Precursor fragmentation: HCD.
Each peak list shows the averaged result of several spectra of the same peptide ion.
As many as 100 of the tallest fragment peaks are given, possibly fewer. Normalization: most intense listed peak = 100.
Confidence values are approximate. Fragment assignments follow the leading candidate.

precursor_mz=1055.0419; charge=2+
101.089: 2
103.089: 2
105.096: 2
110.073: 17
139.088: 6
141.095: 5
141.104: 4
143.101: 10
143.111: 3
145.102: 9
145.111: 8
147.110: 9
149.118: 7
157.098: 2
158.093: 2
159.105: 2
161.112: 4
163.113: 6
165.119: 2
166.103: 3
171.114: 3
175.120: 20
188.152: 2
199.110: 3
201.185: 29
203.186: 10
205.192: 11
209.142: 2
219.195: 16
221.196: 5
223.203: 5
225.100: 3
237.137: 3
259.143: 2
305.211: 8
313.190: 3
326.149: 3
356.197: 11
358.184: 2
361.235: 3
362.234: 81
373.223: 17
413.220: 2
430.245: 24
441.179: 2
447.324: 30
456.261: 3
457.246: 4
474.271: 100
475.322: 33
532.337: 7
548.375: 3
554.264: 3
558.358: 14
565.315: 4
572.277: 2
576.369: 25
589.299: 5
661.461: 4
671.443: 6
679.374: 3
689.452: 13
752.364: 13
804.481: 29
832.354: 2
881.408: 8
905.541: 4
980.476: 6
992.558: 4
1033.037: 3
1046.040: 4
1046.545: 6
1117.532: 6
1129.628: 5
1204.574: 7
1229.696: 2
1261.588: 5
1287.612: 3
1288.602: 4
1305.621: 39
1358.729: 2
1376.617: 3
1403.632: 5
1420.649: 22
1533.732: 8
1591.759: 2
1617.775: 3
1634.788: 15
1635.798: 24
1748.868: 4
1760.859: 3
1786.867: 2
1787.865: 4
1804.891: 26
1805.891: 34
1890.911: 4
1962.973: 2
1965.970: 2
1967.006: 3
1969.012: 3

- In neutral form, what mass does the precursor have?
  That works out to 2108.069 Da: (m/z − 1.00728) × 2.

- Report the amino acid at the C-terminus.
  That is arginine (R).

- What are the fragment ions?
  110.07 imm. H; 158.09 y1-NH3; 171.11 int TP-CO; 175.12 y1; 199.11 int TP; 209.14 int HV-CO; 225.10 int SH; 237.14 int HV; 259.14 y2-NH3; 305.21 whole tag; 326.15 int TSH; 356.20 y3-NH3; 362.23 b1; 373.22 y3; 441.18 int N(deam)TSH; 447.32 a2; 456.26 y4-H2O; 457.25 y4-NH3; 474.27 y4; 475.32 b2; 548.38 a3; 558.36 b3-H2O; 565.32 b8^2+; 572.28 y5-NH3; 576.37 b3; 589.30 y5; 661.46 a4; 671.44 b4-H2O; 679.37 b10^2+; 689.45 b4; 752.36 y6; 804.48 b5; 881.41 y7; 905.54 b6; 980.48 y8; 992.56 b7; 1046.04 parent-H2O^2+; 1046.55 parent-NH3^2+; 1117.53 y9; 1129.63 b8; 1204.57 y10; 1287.61 y11-H2O; 1288.60 y11-NH3; 1305.62 y11; 1403.63 y12-NH3; 1420.65 y12; 1533.73 y13; 1634.79 y14; 1635.80 y14 iso1

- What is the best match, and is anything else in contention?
  (itraq8)-GITIN(deam)TSHVEYDTPTR (0.99)

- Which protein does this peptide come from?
  Elongation factor Tu 2 (tufB, P0CE48), residues 60 to 75 (shared; other genes: 1).

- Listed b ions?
  b1, b2, b3, b4, b5, b6, b7, b8 and b10.